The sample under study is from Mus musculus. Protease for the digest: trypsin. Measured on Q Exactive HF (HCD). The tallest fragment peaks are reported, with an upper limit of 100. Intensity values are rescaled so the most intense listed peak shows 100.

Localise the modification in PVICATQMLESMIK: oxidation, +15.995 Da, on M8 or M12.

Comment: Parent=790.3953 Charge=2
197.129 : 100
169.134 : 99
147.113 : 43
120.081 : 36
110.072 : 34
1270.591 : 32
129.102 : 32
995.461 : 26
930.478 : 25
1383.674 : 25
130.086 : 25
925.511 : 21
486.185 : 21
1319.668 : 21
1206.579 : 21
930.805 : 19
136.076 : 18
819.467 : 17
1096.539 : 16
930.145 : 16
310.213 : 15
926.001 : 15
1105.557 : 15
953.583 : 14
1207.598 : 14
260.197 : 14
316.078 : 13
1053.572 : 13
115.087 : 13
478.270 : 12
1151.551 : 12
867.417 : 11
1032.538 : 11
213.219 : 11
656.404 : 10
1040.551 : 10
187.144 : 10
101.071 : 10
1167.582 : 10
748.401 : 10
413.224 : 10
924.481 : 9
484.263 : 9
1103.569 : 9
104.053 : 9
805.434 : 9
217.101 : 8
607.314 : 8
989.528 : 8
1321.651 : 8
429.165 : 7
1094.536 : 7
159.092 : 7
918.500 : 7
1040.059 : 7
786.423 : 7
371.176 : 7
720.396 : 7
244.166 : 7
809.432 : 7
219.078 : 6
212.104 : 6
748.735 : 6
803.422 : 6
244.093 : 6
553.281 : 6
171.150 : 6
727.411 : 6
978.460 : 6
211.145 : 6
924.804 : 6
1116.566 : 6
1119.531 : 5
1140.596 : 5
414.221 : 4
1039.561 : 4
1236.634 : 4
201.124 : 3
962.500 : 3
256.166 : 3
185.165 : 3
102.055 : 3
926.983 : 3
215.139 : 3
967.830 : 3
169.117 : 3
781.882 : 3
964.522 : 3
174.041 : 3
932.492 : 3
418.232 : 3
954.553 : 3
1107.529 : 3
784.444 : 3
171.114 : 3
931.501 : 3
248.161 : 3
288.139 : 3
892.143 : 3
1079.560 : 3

Position of the modification: M8. Written out: PVICATQM(ox)LESMIK. The evidence from y4 at 478.270, y5 at 607.314 and y6 at 720.396 fits M8 and not M12.

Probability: 90%
Assignments:
mz,ion
101.071,Q immonium
102.055,E immonium
104.053,M immonium
129.102,y1-H2O
130.086,y1-NH3
147.113,y1
169.134,a2
197.129,b2
260.197,y2
288.139,internal-ICA
310.213,b3
413.224,b4
478.270,y4
484.263,b5
607.314,y5
720.396,y6
781.882,parent-NH3(2+)
978.460,y8-NH3
1032.538,y9-CH4SO
1096.539,y9
1167.582,y10
1206.579,y11-CH4SO
1270.591,y11
1319.668,y12-CH4SO
1383.674,y12